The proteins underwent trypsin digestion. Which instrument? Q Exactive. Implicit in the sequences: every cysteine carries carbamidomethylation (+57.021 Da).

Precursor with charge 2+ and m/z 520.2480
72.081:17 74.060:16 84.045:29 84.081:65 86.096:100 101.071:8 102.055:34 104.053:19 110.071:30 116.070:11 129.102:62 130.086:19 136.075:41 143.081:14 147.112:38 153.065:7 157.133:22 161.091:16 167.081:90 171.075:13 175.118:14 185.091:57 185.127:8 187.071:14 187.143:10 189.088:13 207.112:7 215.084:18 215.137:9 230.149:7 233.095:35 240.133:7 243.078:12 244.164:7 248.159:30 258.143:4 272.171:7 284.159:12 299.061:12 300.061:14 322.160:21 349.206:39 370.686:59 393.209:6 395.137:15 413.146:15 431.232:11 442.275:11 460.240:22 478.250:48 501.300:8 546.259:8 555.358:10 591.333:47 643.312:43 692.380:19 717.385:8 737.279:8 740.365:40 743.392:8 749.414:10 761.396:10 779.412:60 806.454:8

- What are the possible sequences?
  EMSTIETTK
Probability: 0.90

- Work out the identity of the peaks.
  L/I immonium at 86.096, K-NH3 immonium at 84.081, y(1)-H2O at 129.102, y(7) at 779.412, y(4) at 478.250, y(5) at 591.333, y(3) at 349.206, y(1) at 147.112, a(2) at 233.095, a(1) at 102.055, y(2) at 248.159, E-H2O immonium at 84.045, y(4)-H2O at 460.240, y(1)-NH3 at 130.086, y(6) at 692.380, M immonium at 104.053, T immonium at 74.060, b(2)-H2O at 243.078, y(7)-H2O at 761.396, y(2)-H2O at 230.149

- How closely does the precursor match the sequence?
  Expected m/z 520.2524; deviation -8.5 ppm.

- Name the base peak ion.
  Peak m/z 86.096 -> L/I immonium: the immonium ion of leucine or isoleucine.

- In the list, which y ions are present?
  y1, y2, y3, y4, y5, y6 and y7.

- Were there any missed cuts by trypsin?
  None were missed.